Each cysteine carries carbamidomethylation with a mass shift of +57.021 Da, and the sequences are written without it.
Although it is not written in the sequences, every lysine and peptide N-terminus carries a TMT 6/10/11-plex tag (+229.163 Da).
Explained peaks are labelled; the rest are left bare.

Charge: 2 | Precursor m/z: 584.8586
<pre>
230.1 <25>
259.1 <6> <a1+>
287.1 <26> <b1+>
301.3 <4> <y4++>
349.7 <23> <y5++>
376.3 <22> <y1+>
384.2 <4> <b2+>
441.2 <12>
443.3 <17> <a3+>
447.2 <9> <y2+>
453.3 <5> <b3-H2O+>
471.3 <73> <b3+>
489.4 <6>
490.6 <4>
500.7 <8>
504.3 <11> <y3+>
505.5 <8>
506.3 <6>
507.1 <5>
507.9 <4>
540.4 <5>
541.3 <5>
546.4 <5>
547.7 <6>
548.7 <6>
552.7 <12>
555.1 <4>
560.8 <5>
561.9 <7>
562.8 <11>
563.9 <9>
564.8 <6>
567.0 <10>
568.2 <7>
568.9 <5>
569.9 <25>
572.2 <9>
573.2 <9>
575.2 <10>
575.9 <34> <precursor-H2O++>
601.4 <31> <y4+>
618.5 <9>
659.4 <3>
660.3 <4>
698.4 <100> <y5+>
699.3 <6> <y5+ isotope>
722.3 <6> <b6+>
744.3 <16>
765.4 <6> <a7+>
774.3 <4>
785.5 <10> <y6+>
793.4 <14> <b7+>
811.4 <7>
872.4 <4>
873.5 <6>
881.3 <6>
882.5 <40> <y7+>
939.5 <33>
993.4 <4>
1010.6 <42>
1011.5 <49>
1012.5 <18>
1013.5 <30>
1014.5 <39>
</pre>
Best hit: GPSPPGAK (99%)
Molecular formula: C47[13C]8H91N11[15N]2O14
Mass error: +0.8 ppm
Intensity explained: 47%
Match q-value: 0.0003
Source protein: ATPase WRNIP1 (WRNIP1, Q96S55)
Location: 63-70
Protein's organism: Homo sapiens
Measured neutral mass: 1167.703 Da
Order not fixed by the main ion series: none

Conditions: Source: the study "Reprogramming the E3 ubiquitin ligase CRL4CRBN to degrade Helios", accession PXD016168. Origin (species): Homo sapiens. Sample conditions: run type: fraction series; strain: Jurkat; material: cells; health: T-cell acute lymphoblastic leukemia cell line; time: 4 hours; tmt channels: vehicle (DMSO) x3, ALV1 1 µM, ALV2 1 µM; fraction: 5. Protein cleavage by trypsin. Which instrument and fragmentation? Orbitrap Fusion Lumos and CID. Fragment tolerance: 0.5 m/z.